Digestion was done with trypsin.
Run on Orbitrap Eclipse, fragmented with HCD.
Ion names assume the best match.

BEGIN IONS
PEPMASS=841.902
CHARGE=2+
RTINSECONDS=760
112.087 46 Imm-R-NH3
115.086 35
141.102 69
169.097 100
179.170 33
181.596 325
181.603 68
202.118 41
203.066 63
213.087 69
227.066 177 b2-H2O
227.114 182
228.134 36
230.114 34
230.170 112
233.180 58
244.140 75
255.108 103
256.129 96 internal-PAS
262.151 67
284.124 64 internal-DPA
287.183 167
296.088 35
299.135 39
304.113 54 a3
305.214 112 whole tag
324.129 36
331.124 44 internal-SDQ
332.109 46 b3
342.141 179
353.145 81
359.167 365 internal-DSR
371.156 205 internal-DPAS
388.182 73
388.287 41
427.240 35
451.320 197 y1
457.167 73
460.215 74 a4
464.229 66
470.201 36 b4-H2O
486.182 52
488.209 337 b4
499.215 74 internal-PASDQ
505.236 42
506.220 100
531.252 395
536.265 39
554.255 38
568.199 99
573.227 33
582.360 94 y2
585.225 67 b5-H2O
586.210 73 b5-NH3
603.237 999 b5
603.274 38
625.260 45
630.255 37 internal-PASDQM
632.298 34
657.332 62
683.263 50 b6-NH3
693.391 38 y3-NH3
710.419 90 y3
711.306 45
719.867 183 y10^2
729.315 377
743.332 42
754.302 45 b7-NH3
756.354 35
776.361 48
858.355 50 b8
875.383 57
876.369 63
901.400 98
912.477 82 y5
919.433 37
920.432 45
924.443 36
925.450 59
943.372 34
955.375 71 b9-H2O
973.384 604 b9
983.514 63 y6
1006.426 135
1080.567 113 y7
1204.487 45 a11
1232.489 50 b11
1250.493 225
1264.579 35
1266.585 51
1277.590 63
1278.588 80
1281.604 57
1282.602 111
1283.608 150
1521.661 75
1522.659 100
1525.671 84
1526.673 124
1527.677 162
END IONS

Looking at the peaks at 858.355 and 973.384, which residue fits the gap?
gap=115.029; residue=aspartate (D); residue mass=115.027

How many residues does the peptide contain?
12 residues.

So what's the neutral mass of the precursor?
1681.789 Da; that is (m/z − 1.00728) times 2.

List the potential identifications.
(+42.01)-SDSRDPASDQMK(+304.21)
Confidence: 99%

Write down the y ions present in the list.
y1, y2, y3, y5, y6, y7 and y10.

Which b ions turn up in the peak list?
b3, b4, b5, b8, b9 and b11.

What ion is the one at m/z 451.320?
m/z 451.320 = y1; the last residue (K), charge 1+.